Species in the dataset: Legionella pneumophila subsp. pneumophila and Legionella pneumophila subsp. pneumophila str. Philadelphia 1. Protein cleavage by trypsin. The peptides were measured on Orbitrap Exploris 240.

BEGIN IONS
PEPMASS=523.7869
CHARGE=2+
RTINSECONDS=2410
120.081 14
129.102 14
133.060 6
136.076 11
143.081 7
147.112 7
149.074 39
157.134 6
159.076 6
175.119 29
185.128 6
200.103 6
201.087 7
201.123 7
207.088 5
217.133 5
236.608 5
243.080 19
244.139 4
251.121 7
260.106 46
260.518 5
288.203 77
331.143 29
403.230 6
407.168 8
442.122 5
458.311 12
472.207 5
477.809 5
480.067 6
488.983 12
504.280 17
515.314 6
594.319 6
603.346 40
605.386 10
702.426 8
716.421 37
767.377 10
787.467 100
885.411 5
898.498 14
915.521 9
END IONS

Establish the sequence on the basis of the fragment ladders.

Given a precursor m/z of 523.7869 and a charge of 2+, the neutral mass equals 1045.559 Da.

Reading from the C-terminal end, the y series starts at water plus a proton (19.018):
y1 175.119: +156.101 = R
y2 288.203: +113.084 = L/I
y3 403.230: +115.027 = D
y4 504.280: +101.050 = T
y5 603.346: +99.066 = V
y7 787.467: +184.121 = a gap that may be A + L/I (this step gives no order)
y8 915.521: +128.054 = Q
From the last y ion up to MH+: 131.05 = M

From a start of one proton (1.007), the b ions read from the N-terminal end:
b2 260.106: +259.099 = a gap that may be C(+57.02) + V, or M + Q (this step gives no order)
b3 331.143: +71.037 = A

From b 331.143, y 603.346 and the neutral mass: 113.08 = L/I

We match the spectrum to MQALVTDLR, calculated mass 1045.559 Da. The ladders do not distinguish L from I.

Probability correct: 0.99
Marked peaks: 157.134 = int. AL-CO, 175.119 = y1, 185.128 = int. AL, 200.103 = int. QA, 201.123 = int. VT, 243.080 = b2-NH3, 260.106 = b2, 288.203 = y2, 331.143 = b3, 403.230 = y3, 504.280 = y4, 603.346 = y5, 787.467 = y7, 898.498 = y8-NH3, 915.521 = y8